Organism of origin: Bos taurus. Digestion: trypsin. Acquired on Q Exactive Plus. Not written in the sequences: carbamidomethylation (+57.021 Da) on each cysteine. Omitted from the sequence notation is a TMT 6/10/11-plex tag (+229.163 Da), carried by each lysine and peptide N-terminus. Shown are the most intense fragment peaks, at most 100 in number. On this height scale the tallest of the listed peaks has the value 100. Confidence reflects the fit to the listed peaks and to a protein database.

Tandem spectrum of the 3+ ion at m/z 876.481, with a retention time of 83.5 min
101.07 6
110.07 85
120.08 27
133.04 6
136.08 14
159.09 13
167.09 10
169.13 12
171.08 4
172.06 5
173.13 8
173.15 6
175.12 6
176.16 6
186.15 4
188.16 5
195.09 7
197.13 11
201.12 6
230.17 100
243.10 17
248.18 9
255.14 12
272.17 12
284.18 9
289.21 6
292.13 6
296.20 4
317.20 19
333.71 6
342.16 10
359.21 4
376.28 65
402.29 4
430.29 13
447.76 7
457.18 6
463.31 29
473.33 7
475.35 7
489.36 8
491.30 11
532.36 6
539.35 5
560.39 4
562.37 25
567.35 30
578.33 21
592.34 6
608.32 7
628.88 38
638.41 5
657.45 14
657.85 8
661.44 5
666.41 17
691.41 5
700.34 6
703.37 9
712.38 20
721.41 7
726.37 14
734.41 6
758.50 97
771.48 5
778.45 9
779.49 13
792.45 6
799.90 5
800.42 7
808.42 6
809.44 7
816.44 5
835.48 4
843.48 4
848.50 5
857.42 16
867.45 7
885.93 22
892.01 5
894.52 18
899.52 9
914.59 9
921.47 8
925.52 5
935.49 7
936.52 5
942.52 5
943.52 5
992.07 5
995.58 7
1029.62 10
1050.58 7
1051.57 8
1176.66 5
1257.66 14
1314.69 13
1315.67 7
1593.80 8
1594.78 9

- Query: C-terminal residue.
  The residue is lysine (K).

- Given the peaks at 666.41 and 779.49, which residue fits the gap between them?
  The difference is 113.08, which corresponds to leucine or isoleucine (L/I), residue mass 113.08.

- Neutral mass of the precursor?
  It is 2626.421 Da, since (m/z − 1.00728) × 3 gives that value.

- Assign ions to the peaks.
  110.07 imm H
120.08 imm F
167.09 internal GH-CO
169.13 internal VP-CO
195.09 internal GH
197.13 internal VP
230.17 tag ion
284.18 b(3)^2
289.21 a(1)
296.20 internal VPV
317.20 b(1)
333.71 b(4)^2
376.28 y(1)
402.29 a(2)
430.29 b(2)
447.76 b(6)^2
457.18 internal FDGH
463.31 y(2)
539.35 a(3)
562.37 y(3)
567.35 b(3)
657.85 b(10)^2
661.44 y(4)
666.41 b(4)
726.37 b(11)^2
758.50 y(5)
779.49 b(5)
799.90 b(12)^2
808.42 y(13)-NH3^2
857.42 b(13)^2
867.45 y(14)^2
885.93 b(14)^2
894.52 b(6)
914.59 y(7)
935.49 b(15)^2
995.58 b(7)
1029.62 y(8)
1176.66 y(9)
1257.66 b(9)
1314.69 b(10)

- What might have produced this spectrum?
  {"SLHVLDTFDGHFDGVPVVSK": "very strong"}

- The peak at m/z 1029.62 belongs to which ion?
  m/z 1029.62, ion y(8), the last 8 residues (DGVPVVSK), charge 1+.

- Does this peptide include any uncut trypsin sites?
  Missed cleavages: none.